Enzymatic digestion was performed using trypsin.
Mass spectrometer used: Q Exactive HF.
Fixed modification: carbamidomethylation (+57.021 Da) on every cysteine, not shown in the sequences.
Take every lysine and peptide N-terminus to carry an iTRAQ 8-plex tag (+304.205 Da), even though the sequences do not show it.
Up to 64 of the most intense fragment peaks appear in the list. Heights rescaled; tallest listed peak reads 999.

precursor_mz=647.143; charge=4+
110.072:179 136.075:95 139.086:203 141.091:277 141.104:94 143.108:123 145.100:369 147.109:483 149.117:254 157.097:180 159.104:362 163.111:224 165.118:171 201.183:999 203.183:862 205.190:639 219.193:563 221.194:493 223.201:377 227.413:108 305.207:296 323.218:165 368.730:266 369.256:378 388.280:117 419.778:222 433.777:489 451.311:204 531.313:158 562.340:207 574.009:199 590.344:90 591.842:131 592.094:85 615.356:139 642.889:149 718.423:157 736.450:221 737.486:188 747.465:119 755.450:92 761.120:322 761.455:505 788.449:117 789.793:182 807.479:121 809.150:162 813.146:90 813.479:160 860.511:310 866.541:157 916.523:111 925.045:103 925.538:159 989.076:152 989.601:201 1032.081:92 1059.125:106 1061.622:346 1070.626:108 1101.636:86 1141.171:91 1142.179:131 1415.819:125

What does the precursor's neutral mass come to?
With 1.00728 as the proton mass, (m/z − 1.00728) × 4 = 2584.543 Da.

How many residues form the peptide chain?
It has 11 residues.

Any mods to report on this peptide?
No, none to report.

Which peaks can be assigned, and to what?
m/z 451.311: y1
m/z 736.450: y3
m/z 368.730: y3 2+
m/z 1061.622: y6
m/z 531.313: y6 2+
m/z 747.465: y7 2+
m/z 860.511: y9 2+
m/z 574.009: y9 3+
m/z 925.045: y10 2+
m/z 369.256: b1 2+
m/z 866.541: b2
m/z 433.777: b2 2+
m/z 925.538: b8 2+
m/z 562.340: y2-H2O
m/z 916.523: y10-NH3 2+
m/z 1059.125: b10-H2O 2+
m/z 642.889: p-NH3 4+

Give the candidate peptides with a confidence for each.
1) KEPEKPIDREK	0.98

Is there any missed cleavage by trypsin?
The enzyme failed to cut after K1 and R9, giving a count of 2.